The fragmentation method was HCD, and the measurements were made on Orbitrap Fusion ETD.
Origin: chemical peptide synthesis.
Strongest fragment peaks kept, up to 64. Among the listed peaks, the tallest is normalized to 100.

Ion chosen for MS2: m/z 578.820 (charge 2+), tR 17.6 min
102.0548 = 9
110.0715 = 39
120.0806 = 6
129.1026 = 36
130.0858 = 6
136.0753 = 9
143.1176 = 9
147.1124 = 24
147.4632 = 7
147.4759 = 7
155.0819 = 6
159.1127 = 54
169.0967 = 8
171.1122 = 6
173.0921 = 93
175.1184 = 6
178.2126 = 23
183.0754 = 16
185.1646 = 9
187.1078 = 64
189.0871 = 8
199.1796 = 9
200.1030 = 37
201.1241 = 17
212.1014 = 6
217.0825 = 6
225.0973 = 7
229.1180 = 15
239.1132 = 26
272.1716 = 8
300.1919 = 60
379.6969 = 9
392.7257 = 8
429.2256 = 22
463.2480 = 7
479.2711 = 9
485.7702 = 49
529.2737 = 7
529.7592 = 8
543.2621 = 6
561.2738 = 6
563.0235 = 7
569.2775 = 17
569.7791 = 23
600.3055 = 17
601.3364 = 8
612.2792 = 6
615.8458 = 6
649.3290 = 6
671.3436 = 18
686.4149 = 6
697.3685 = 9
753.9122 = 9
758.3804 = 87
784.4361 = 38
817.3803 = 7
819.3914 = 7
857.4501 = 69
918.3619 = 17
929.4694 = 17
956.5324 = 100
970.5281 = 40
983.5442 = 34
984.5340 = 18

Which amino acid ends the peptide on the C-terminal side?
K, that is, lysine.

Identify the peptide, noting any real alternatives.
SVLVSAHTSAGK
Confidence: near certain, 99%
Competing matches: none close

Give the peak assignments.
110.0715 (Imm-H), 129.1026 (y1-H2O), 130.0858 (y1-NH3), 147.1124 (y1), 159.1127 (a2), 169.0967 (b2-H2O), 187.1078 (b2), 189.0871 (internal TS), 239.1132 (internal HT), 300.1919 (b3), 379.6969 (y8++), 429.2256 (y9++), 463.2480 (y5), 485.7702 (y10++), 600.3055 (y6), 671.3436 (y7), 758.3804 (y8), 857.4501 (y9), 970.5281 (y10)